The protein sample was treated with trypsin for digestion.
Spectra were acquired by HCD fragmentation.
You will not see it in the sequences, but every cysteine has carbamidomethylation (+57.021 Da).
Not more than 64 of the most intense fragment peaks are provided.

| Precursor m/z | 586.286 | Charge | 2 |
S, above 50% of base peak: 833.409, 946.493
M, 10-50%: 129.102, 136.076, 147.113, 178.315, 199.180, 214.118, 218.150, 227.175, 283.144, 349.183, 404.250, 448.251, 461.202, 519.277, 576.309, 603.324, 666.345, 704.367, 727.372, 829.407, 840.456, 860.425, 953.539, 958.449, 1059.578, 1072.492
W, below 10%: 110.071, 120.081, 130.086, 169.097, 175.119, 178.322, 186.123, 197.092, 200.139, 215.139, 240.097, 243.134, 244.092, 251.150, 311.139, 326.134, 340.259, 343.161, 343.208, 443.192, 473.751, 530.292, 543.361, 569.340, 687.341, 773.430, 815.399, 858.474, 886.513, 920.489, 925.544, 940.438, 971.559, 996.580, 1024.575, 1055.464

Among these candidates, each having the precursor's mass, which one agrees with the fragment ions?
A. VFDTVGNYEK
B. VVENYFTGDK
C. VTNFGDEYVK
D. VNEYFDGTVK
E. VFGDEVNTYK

D fits best. Totals of matched b and y ions: 2 for A, 2 for B, 2 for C, 9 for D and 2 for E.

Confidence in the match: confident
Peak annotations: 666.345 is y6 | 958.449 is y8 | 829.407 is y7 | 129.102 is y1-H2O | 214.118 is b2 | 1072.492 is y9 | 404.250 is y4 | 147.113 is y1 | 136.076 is immonium Y | 519.277 is y5 | 197.092 is b2-NH3 | 343.161 is b3 | 120.081 is immonium F | 130.086 is y1-NH3 | 326.134 is b3-NH3 | 940.438 is y8-H2O | 186.123 is a2 | 1055.464 is y9-NH3